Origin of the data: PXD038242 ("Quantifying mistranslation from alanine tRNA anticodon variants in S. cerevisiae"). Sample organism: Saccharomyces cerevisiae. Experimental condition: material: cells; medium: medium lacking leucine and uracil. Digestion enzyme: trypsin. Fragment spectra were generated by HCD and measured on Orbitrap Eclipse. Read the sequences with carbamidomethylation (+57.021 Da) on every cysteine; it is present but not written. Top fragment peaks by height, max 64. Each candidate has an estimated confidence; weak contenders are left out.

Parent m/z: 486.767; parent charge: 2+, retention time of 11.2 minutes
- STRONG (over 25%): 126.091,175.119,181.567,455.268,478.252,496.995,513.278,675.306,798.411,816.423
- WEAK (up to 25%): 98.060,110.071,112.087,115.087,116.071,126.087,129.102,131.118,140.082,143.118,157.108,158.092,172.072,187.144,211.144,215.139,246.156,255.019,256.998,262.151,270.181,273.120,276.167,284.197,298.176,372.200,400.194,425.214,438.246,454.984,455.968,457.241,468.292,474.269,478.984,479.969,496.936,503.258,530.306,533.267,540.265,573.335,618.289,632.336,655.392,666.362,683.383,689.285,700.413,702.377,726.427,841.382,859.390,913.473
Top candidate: RNELK[Acetyl]DR
Confidence: 0.99
Not ruled out: none
Molecular formula: C39H69N15O14 | Intensity explained: 48% | Cleavages seen: 6 of 6 | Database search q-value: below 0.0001 | Protein's organism: Saccharomyces cerevisiae | Neutral mass: 971.519 Da | Order not shown by the fragments: none
Identified fragments:
- 175.12: y1
- 573.34: y4
- 702.38: y5
- 816.42: y6
- 400.19: b3
- 513.28: b4
- 683.38: b5
- 798.41: b6
- 157.11: y1-H2O
- 158.09: y1-NH3
- 273.12: y2-NH3
- 666.36: b5-NH3
- 372.20: a3
- 655.39: a5
- 478.25: p-NH3(2+)
- 112.09: immonium R-NH3
- 126.09: immonium K(ac)-NH3
- 143.12: immonium K(ac)